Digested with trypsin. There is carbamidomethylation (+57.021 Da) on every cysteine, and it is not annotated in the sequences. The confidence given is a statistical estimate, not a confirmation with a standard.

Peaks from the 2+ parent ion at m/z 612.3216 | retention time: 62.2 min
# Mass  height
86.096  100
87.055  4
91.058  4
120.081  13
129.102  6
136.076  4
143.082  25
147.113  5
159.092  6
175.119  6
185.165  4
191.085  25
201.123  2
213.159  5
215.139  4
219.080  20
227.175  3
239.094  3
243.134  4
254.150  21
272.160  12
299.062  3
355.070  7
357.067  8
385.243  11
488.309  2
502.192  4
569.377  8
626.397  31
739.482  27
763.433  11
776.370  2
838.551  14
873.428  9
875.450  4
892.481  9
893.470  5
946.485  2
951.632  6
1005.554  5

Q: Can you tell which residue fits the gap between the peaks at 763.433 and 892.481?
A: The peaks are 129.048 apart, matching glutamate (E) with residue mass 129.043.

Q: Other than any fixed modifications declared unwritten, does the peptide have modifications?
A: None.

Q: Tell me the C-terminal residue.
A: The residue is lysine (K).

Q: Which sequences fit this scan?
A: {"SMIEGAFDLLK": 0.99}

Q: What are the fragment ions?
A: L/I immonium (86.096), F immonium (120.081), y1-H2O (129.102), y1 (147.113), a2 (191.085), internal IE-CO (215.139), b2 (219.080), internal LL (227.175), internal IE (243.134), y4 (488.309), y7 (763.433), y8-NH3 (875.450), y8 (892.481), y9 (1005.554)

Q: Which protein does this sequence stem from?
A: Hydrogenase/urease maturation factor HypB (hypB, O25560, Helicobacter pylori), residues 111 to 121.

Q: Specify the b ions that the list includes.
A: b2.